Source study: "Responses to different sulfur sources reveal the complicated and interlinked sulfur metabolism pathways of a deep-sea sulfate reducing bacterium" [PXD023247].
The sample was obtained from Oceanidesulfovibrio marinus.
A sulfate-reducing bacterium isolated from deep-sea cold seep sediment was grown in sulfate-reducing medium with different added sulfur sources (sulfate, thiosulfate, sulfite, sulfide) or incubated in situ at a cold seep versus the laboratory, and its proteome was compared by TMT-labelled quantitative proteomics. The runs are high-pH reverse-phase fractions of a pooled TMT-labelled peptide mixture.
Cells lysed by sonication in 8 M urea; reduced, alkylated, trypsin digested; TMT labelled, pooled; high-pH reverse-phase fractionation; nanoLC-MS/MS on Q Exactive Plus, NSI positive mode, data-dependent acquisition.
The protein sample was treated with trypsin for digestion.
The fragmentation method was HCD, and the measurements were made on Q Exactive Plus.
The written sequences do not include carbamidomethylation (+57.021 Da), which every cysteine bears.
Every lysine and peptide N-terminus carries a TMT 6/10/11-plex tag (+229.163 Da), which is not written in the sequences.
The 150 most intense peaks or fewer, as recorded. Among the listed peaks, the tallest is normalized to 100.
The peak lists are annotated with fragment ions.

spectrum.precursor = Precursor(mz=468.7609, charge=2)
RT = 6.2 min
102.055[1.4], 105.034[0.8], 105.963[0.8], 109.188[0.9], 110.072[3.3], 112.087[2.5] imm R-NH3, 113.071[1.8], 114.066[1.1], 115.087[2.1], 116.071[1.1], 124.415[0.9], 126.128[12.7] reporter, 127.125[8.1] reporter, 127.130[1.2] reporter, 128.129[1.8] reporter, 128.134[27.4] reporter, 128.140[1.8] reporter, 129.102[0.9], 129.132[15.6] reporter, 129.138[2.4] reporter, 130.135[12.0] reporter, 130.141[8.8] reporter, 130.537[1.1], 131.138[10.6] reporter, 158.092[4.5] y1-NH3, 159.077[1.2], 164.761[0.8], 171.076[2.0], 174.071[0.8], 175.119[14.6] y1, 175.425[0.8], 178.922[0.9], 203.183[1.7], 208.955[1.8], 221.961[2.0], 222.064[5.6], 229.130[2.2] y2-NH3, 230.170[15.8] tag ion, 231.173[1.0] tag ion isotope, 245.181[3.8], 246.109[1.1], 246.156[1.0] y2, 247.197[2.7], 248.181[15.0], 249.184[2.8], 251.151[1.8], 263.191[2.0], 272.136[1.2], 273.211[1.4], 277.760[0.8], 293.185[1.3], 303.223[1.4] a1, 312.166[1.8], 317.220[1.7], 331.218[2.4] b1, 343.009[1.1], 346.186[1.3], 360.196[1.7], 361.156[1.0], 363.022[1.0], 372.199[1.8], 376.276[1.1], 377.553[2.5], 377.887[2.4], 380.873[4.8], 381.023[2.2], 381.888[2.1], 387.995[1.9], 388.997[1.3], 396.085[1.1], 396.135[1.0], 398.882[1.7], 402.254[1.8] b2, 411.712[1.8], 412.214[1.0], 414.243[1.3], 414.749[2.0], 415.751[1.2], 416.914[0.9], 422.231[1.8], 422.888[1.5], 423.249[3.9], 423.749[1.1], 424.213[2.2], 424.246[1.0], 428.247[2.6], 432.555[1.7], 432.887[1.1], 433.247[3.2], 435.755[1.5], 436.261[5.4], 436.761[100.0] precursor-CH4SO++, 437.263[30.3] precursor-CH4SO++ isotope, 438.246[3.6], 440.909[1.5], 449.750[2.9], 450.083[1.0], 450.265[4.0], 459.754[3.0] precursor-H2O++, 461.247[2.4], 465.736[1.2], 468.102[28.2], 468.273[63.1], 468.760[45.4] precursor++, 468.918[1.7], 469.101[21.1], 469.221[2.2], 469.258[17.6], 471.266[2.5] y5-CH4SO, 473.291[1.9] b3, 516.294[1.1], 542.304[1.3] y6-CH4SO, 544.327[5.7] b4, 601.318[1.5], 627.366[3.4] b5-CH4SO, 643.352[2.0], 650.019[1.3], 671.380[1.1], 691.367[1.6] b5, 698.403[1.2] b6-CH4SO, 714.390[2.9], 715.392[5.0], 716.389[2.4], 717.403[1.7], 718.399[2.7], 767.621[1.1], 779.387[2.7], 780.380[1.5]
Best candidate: TAAAM(+15.99)AR
Match confidence: 90%
Chemical formula: C35[13C]4H70N11[15N]O12S; Calculated monoisotopic mass: 935.5061 Da; Error: +1.2 ppm; Bonds covered: 6 of 6; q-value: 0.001; Observed mass: 935.507 Da; Order not shown by the fragments: none